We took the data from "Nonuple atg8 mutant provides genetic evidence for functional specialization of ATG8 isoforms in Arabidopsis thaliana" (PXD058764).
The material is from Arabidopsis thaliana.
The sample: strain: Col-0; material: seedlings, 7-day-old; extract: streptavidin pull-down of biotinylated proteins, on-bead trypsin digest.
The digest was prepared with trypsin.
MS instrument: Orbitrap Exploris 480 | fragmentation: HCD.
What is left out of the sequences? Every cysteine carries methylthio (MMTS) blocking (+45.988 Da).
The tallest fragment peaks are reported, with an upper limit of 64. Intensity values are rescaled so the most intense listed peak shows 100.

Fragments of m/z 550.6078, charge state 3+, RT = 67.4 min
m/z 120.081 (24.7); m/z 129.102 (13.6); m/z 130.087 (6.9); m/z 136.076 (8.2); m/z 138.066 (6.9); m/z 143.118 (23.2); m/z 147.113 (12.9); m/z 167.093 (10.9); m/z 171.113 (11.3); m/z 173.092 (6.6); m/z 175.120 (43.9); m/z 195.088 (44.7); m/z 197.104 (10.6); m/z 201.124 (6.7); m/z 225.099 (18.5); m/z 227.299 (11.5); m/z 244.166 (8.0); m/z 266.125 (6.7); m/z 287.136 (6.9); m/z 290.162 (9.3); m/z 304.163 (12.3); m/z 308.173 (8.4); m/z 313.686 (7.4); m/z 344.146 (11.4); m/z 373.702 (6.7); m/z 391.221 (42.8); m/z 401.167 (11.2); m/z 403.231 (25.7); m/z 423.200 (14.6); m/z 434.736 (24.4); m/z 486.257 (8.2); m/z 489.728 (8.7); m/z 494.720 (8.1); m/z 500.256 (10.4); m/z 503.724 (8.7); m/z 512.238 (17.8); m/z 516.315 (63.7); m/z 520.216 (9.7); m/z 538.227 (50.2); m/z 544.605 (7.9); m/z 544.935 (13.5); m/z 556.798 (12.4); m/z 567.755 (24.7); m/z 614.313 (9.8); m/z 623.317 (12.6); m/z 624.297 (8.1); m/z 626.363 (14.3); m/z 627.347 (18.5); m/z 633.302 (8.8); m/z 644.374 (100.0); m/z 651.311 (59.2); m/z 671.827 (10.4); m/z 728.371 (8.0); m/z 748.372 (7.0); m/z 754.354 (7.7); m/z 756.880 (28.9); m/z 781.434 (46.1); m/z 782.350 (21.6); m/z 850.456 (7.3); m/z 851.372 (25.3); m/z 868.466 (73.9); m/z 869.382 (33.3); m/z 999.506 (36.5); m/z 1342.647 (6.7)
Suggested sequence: HGLDDLMSHQLVER
Reliability: very high
Modified residues: none
Elemental formula: C69H112N22O23S
Error: +1.5 ppm
Intensity explained: 88%
Bonds covered: 13 of 13
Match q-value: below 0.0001
Precursor neutral mass: 1648.802 Da
Stretches of unproven order: none
Peak assignments:
m/z 120.081 (24.7) <?>; m/z 129.102 (13.6) <?>; m/z 130.087 (6.9) <?>; m/z 136.076 (8.2) <?>; m/z 138.066 (6.9) <?>; m/z 143.118 (23.2) <GL-CO internal>; m/z 147.113 (12.9) <?>; m/z 167.093 (10.9) <a2>; m/z 171.113 (11.3) <GL internal>; m/z 173.092 (6.6) <?>; m/z 175.120 (43.9) <y1>; m/z 195.088 (44.7) <b2>; m/z 197.104 (10.6) <SH-CO internal>; m/z 201.124 (6.7) <?>; m/z 225.099 (18.5) <SH internal>; m/z 227.299 (11.5) <?>; m/z 244.166 (8.0) <?>; m/z 266.125 (6.7) <HQ internal>; m/z 287.136 (6.9) <y2-NH3>; m/z 290.162 (9.3) <b3-H2O>; m/z 304.163 (12.3) <y2>; m/z 308.173 (8.4) <b3>; m/z 313.686 (7.4) <y5-H2O++>; m/z 344.146 (11.4) <LDD internal>; m/z 373.702 (6.7) <?>; m/z 391.221 (42.8) <y6++>; m/z 401.167 (11.2) <GLDD internal>; m/z 403.231 (25.7) <y3>; m/z 423.200 (14.6) <b4>; m/z 434.736 (24.4) <y7++>; m/z 486.257 (8.2) <?>; m/z 489.728 (8.7) <?>; m/z 494.720 (8.1) <b9-H2O++>; m/z 500.256 (10.4) <y8++>; m/z 503.724 (8.7) <b9++>; m/z 512.238 (17.8) <?>; m/z 516.315 (63.7) <y4>; m/z 520.216 (9.7) <b5-H2O>; m/z 538.227 (50.2) <b5>; m/z 544.605 (7.9) <precursor-H2O+++>; m/z 544.935 (13.5) <precursor-NH3+++>; m/z 556.798 (12.4) <y9++>; m/z 567.755 (24.7) <b10++>; m/z 614.313 (9.8) <y10++>; m/z 623.317 (12.6) <a6>; m/z 624.297 (8.1) <b11++>; m/z 626.363 (14.3) <y5-H2O>; m/z 627.347 (18.5) <y5-NH3>; m/z 633.302 (8.8) <b6-H2O>; m/z 644.374 (100.0) <y5>; m/z 651.311 (59.2) <b6>; m/z 671.827 (10.4) <y11++>; m/z 728.371 (8.0) <y12++>; m/z 748.372 (7.0) <y13-NH3++>; m/z 754.354 (7.7) <a7>; m/z 756.880 (28.9) <y13++>; m/z 781.434 (46.1) <y6>; m/z 782.350 (21.6) <b7>; m/z 850.456 (7.3) <y7-H2O>; m/z 851.372 (25.3) <b8-H2O>; m/z 868.466 (73.9) <y7>; m/z 869.382 (33.3) <b8>; m/z 999.506 (36.5) <y8>; m/z 1342.647 (6.7) <y11>